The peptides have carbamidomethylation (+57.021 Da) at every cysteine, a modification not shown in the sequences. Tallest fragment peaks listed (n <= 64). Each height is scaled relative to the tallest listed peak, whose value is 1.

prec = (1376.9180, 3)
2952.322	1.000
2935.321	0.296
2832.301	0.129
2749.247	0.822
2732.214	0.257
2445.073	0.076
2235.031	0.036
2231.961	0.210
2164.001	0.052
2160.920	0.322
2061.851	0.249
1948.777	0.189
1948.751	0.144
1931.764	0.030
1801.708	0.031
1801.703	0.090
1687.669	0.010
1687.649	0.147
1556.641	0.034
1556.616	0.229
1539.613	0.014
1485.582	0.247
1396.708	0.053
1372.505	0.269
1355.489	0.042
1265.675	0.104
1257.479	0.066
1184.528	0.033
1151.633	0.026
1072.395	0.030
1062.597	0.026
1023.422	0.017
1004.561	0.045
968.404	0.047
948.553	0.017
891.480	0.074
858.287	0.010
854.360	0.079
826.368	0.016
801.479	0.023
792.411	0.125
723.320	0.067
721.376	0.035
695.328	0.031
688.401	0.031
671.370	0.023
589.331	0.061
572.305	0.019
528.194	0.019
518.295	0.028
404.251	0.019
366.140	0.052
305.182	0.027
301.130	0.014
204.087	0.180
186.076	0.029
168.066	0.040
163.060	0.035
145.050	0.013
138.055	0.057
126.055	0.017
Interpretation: NWVDAHMNCEDIAMNFLVAN(+1378.48)VTGK at M+1 (high, 90%)
Molecular formula: C170H267N35O77S3 | Matched intensity: 74% | Cleavages seen: 18 of 23 | Protein match: Exostosin-2 (EXT2, Q93063) | Position in protein: 618-641 | Species: Homo sapiens | Residues whose order the peaks leave open: N1-W2, V3-D4, C9-E10, T22-K24
Marked peaks: HexNAc fragment oxonium = 138.055 | HexNAc-2H2O oxonium = 168.066 | HexNAc-H2O oxonium = 186.076 | HexNAc oxonium = 204.087 | b2 = 301.130 | y3 = 305.182 | HexHexNAc oxonium = 366.140 | y4 = 404.251 | y5 = 518.295 | Hex2HexNAc oxonium = 528.194 | y6-NH3 = 572.305 | y6 = 589.331 | y7-NH3 = 671.370 | y7 = 688.401 | a6 = 695.328 | b6 = 723.320 | y8 = 801.479 | a7 = 826.368 | b7 = 854.360 | y9 = 948.553 | b8 = 968.404 | y10 = 1062.597 | b10 = 1257.479 | b11-NH3 = 1355.489 | b11 = 1372.505 | b12 = 1485.582 | b13-NH3 = 1539.613 | b13 = 1556.616 | b14 = 1687.669 | b15 = 1801.708 | b16-NH3 = 1931.764 | b16 = 1948.777 | b17 = 2061.851 | b18 = 2160.920 | y19 = 2164.001 | b19 = 2231.961 | y20 = 2235.031 | b21 = 2445.073 | Y0 = 2749.247 | Y1 = 2952.322

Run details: Taxon: Homo sapiens. Sample conditions: strain: FreeStyle 293-F; material: purified recombinant protein complex (EXT1-EXT2); genotype: co-expression of N-terminally truncated EXT1 and EXT2 (His-tagged, secreted); extract: in-gel trypsin digest. The proteins were cleaved with trypsin. Mass spectrometer: Q Exactive.